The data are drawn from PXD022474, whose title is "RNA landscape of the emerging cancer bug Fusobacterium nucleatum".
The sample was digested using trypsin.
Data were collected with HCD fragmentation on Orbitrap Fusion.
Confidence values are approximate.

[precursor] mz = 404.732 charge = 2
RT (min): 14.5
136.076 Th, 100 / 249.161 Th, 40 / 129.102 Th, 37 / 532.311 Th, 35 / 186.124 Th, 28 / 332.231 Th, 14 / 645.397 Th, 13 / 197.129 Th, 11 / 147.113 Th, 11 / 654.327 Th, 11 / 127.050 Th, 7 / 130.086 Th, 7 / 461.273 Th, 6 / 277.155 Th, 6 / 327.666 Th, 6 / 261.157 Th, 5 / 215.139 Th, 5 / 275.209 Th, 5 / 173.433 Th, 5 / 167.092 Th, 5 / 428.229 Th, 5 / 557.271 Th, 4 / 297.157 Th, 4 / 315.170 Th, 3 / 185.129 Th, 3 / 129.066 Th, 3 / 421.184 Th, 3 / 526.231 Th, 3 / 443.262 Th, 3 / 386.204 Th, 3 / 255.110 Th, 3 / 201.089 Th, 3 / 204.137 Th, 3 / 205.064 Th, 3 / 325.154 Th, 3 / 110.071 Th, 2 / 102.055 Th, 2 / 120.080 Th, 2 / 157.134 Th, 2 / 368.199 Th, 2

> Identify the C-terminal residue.
Lysine (K).

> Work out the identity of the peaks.
136.076 Y immonium; 249.161 a2; 129.102 y1-H2O; 532.311 y5; 186.124 int. GK; 332.231 y3; 645.397 y6; 147.113 y1; 130.086 y1-NH3; 461.273 y4; 277.155 b2; 275.209 y2; 297.157 int. EGK-H2O; 315.170 int. EGK; 185.129 int. LA; 443.262 y4-H2O; 386.204 int. AEGK; 201.089 int. AE; 102.055 E immonium; 157.134 int. LA-CO

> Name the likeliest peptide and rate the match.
{"YLAEGKK": "confident"}

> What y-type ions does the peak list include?
y1, y2, y3, y4, y5 and y6.

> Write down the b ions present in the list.
b2.